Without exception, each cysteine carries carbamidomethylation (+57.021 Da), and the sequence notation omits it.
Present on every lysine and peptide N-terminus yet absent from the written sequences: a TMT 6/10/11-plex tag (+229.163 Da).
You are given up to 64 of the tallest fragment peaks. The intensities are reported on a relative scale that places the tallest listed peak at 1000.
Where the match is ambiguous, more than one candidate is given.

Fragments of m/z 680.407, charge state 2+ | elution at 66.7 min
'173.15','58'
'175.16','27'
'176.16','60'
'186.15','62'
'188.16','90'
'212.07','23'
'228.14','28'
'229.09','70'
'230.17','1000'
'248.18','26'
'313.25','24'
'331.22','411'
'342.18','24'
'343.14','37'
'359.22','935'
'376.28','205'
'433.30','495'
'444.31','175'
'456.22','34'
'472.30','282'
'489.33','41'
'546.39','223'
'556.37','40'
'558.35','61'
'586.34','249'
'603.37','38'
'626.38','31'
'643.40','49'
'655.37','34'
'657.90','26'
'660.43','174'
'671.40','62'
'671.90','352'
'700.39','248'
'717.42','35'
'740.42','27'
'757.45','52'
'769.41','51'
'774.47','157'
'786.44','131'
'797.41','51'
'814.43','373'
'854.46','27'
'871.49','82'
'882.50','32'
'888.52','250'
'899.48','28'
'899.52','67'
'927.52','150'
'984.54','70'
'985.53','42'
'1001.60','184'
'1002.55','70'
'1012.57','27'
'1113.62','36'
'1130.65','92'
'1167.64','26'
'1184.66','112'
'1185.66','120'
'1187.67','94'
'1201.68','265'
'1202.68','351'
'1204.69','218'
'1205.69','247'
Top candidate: EINNNLGK
Match probability: 99%
Other contenders: none in contention
Backbone bonds with an ion: 7 of 7; Source protein: Asp23/Gls24 family envelope stress response protein (Dhaf_3838, B8FS66); Residues: 4-11; Species: Desulfitobacterium hafniense; Measured neutral mass: 1358.799 Da
Explained peaks:
y1 +K	376.28
y2 +G	433.30
y3 +L	546.39
y4 +N	660.43
y5 +N	774.47
y6 +N	888.52
y7 +I	1001.60
b1 +E	359.22
b2 +I	472.30
b3 +N	586.34
b4 +N	700.39
b5 +N	814.43
b6 +L	927.52
b7 +G	984.54
y4-NH3	643.40
y5-NH3	757.45
y6-NH3	871.49
b5-NH3	797.41
a1	331.22
a2	444.31
a3	558.35
a5	786.44
a6	899.52
p-H2O^2+	671.40
p-NH3^2+	671.90
int(IN)	228.14
int(NN)	229.09
int(INN)	342.18
int(NNN)	343.14
int(INNN)	456.22
tag ion	230.17

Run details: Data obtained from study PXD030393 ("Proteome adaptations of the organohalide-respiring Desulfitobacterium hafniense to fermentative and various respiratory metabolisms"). Sample origin: Desulfitobacterium hafniense DCB-2. Protease used: trypsin. The instrument was Orbitrap Fusion Lumos, and the fragmentation method was HCD.